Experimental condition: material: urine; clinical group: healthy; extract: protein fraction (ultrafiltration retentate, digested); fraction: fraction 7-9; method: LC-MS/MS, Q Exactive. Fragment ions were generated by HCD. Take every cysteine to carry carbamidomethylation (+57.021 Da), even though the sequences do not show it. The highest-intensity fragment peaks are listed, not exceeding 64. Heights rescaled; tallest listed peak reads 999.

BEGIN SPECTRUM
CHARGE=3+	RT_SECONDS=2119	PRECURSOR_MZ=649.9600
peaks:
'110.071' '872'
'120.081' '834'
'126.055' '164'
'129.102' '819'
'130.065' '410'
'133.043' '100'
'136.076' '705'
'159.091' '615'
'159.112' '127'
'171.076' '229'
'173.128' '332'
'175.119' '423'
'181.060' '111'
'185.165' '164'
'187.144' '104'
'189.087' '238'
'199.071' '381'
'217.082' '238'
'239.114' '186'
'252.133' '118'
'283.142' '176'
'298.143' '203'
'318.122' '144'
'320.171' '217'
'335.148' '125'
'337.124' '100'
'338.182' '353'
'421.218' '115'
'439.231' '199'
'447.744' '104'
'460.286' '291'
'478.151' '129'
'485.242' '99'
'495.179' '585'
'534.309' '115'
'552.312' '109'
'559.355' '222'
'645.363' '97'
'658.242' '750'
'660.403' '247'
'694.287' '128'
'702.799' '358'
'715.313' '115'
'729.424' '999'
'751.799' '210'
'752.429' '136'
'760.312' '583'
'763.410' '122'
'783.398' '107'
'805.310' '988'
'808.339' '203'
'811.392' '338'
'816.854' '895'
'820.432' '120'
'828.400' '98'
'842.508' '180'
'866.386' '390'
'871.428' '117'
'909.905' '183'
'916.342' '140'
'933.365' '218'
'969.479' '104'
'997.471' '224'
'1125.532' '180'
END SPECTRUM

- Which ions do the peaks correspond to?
  - immonium F, 120.081
- immonium C(cam), 133.043
- immonium Y, 136.076
- immonium W, 159.091
- y1, 175.119
- a2, 189.087
- b2-H2O, 199.071
- b2, 217.082
- b3-H2O, 298.143
- y2-NH3, 318.122
- y2, 335.148
- y3-NH3, 478.151
- y3, 495.179
- y4, 658.242
- y9-NH3²⁺, 694.287
- y9²⁺, 702.799
- y10-NH3²⁺, 751.799
- y10²⁺, 760.312
- y5, 805.310
- y11-NH3²⁺, 808.339
- b7-H2O, 811.392
- y11²⁺, 816.854
- y12²⁺, 866.386
- y13²⁺, 909.905
- y6-NH3, 916.342
- y6, 933.365
- b8-H2O, 997.471
- b9-H2O, 1125.532

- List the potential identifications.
  ESVLDREWQFYCCR, 0.90

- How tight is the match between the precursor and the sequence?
  The error is +9.1 ppm, given a calculated m/z of 649.9541.

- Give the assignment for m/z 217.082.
  The identity of the m/z 217.082 peak is b2: the first 2 residues (ES), charge 1+.